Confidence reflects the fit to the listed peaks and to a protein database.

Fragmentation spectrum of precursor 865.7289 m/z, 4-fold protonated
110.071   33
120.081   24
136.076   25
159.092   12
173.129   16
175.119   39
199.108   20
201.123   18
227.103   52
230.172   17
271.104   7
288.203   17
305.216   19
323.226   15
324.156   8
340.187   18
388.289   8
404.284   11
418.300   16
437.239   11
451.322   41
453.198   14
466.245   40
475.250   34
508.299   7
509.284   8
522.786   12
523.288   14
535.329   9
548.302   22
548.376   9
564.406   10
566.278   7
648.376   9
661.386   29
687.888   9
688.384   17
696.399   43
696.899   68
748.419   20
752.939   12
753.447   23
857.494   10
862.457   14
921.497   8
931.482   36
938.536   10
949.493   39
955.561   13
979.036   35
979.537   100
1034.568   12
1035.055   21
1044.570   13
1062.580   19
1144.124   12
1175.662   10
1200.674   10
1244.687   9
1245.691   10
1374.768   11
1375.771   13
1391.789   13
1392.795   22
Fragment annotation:
  175.119 y1 +R
  508.299 y4 +PHV
  955.561 y8
  1391.789 y12
  696.399 y12++
  752.939 y13++ +I
  979.036 y17++
  548.302 b2 +[+304.2071]-NE
  661.386 b3 +L
  748.419 b4 +S
  862.457 b5 +N
  949.493 b6 +S
  1062.580 b7 +I
  1175.662 b8 +L
  1375.771 b10 +SL
  938.536 y8-NH3
  1374.768 y12-NH3
  687.888 y12-NH3++
  921.497 y16-H2O++
  931.482 b6-H2O
  1044.570 b7-H2O
  1244.687 b9-H2O
  324.156 internal PEP
  340.187 internal PEI
  437.239 internal PEIP
  453.198 internal PEPE
  566.278 internal PEPEI
  110.071 immonium H
  305.216 cleaved tag
  696.899 y12++ 13C
  1245.691 b9-H2O 13C
  1392.795 y12 13C
Match: [+304.2071]-NELSNSILSLQPEPEIPPELPPPRPHVR
Certainty: 0.99
Formula: C149[13C]7H252N40[15N]2O46
Precursor mass error: +0.5 ppm
Intensity explained: 50%
Cleavages seen: 14 of 27
Residues whose order the peaks leave open: N1-E2, S9-L10, P12-E15, P17-L20, P21-R24, P25-V27

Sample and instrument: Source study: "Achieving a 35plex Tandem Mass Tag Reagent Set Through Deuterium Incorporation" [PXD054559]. Sample species: Homo sapiens. The sample was digested using trypsin. The spectra were recorded with HCD fragmentation.